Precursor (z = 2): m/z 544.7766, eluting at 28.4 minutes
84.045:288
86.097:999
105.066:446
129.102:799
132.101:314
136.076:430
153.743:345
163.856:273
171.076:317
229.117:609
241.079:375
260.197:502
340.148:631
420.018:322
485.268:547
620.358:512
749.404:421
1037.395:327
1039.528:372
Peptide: (-17.03)-QEVESSSVKL [99%]
Modified residues: cyclisation to pyroglutamate on the N-terminus | Formula: C46H77N11O19 | Theoretical neutral mass: 1087.5397 Da | Protein match: Transcriptional regulator ATRX (ATRX, P46100) | Measured neutral mass: 1087.539 Da
Peak identities:
* 132.101 = y1
* 260.197 = y2
* 620.358 = y6
* 749.404 = y7
* 241.079 = b2
* 340.148 = b3
* 84.045 = a1
* 229.117 = internal EV
* 86.097 = immonium L/I

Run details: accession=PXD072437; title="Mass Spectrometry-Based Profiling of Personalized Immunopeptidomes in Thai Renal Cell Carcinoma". Sampled organism(s): Homo sapiens. The sample: material: kidney tumour tissue; clinical group: renal cell carcinoma; extract: HLA class I immunopeptides (W6/32 immunoprecipitation); fraction: 1. No protease was used to prepare these peptides. Spectrometer: Q Exactive HF.